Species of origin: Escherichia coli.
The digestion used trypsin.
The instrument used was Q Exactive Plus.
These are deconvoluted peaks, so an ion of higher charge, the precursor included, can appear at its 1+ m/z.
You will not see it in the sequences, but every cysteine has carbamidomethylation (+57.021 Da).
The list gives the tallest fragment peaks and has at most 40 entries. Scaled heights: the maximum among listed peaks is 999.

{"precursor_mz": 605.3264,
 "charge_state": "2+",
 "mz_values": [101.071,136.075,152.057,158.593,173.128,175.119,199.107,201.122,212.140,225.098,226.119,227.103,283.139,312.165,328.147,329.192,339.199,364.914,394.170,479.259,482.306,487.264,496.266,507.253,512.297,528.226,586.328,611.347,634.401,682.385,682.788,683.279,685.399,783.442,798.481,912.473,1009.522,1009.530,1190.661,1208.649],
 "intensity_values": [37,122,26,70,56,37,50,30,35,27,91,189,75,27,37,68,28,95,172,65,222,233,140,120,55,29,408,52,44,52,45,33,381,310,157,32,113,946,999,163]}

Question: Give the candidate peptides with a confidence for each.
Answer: ISPETAEPIPR
ID confidence: almost certain
Next best: none found

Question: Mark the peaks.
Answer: 173.128 = a2, 175.119 = y1, 201.122 = b2, 328.147 = int PET, 482.306 = y4, 496.266 = y9-H2O^2, 528.226 = int PETAE, 611.347 = y5, 682.385 = y6, 912.473 = y8, 1009.530 = y9

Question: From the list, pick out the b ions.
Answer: b2.